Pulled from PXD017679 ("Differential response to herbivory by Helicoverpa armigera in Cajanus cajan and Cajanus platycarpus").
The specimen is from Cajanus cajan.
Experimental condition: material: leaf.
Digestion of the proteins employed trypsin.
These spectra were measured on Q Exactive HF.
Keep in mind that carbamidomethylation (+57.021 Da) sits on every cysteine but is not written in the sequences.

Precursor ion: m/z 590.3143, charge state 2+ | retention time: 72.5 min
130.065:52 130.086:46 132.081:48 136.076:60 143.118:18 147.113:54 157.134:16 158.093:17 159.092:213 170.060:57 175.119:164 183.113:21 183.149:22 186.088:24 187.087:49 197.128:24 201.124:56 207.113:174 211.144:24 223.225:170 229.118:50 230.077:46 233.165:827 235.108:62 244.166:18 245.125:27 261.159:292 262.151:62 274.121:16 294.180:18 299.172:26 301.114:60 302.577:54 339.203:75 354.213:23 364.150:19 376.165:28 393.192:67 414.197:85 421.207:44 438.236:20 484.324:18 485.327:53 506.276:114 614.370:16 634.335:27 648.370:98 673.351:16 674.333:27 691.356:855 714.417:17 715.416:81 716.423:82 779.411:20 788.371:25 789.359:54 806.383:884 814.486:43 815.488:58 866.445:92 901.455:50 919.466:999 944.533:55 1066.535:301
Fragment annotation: 175.119 y1 +R, 262.151 y2 +S, 393.192 y3 +M, 506.276 y4 +L, 634.335 y5 +Q, 691.356 y6 +G, 806.383 y7 +D, 919.466 y8 +I, 1066.535 y9 +F, 261.159 b2 +IF, 158.093 y1-NH3, 245.125 y2-NH3, 376.165 y3-NH3, 673.351 y6-H2O, 674.333 y6-NH3, 788.371 y7-H2O, 789.359 y7-NH3, 901.455 b8-NH3, 233.165 a2, 186.088 GQ internal, 201.124 ID-CO internal, 229.118 ID internal, 299.172 GQL internal, 301.114 DGQ internal, 414.197 IDGQ internal
Match: IFIDGQLMSR
Estimated probability: 0.99
Close rivals: n/a
PTMs: none; Formula: C52H86N14O15S; Precursor mass error: +1.9 ppm; Matched intensity: 71%; Bond coverage: 9 of 9; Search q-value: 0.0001; Residues the ladder does not order: none